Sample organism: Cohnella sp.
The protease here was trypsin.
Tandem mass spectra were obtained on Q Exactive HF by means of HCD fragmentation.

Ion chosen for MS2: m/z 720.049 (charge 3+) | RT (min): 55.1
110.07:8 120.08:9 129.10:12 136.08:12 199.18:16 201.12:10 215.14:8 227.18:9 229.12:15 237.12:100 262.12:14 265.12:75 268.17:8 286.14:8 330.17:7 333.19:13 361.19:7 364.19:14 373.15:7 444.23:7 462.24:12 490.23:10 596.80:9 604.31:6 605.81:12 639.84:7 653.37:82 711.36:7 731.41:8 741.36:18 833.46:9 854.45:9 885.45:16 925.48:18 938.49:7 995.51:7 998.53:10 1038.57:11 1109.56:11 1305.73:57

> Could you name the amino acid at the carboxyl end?
Lysine (K)

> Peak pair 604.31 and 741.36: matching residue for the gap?
The gap equals 137.05 and corresponds to histidine (H), which has a residue mass of 137.06.

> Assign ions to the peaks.
- 604.31: y6
- 741.36: y7 +H
- 854.45: y8 +I
- 925.48: y9 +A
- 1038.57: y10 +I
- 1305.73: y13 +PGL
- 653.37: y13^2+
- 731.41: y15^2+ +GV
- 833.46: y17^2+ +GF
- 265.12: b2 +TY
- 364.19: b3 +V
- 129.10: y1-H2O
- 237.12: a2
- 199.18: int LI-CO
- 201.12: int VE-CO
- 227.18: int LI
- 229.12: int VE
- 262.12: int GFG
- 268.17: int PGL
- 286.14: int VEG
- 361.19: int GFGV
- 110.07: imm(H)
- 120.08: imm(F)
- 136.08: imm(Y)

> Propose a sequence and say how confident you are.
TYVEGFGVPGLIAIHQNGTGK (confidence 99%)

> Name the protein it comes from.
Ketol-acid reductoisomerase (NADP(+)) (ilvC, A0A3D9IX46, Cohnella phaseoli), residues 140 to 160 (shared; other genes: 1).

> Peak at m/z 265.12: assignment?
m/z: 265.12 | Ion: b2 | Description: the first 2 residues (TY), charge 1+

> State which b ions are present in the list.
b2 and b3.

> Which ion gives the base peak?
m/z 237.12: a2, the first 2 residues (TY), charge 1+, minus CO.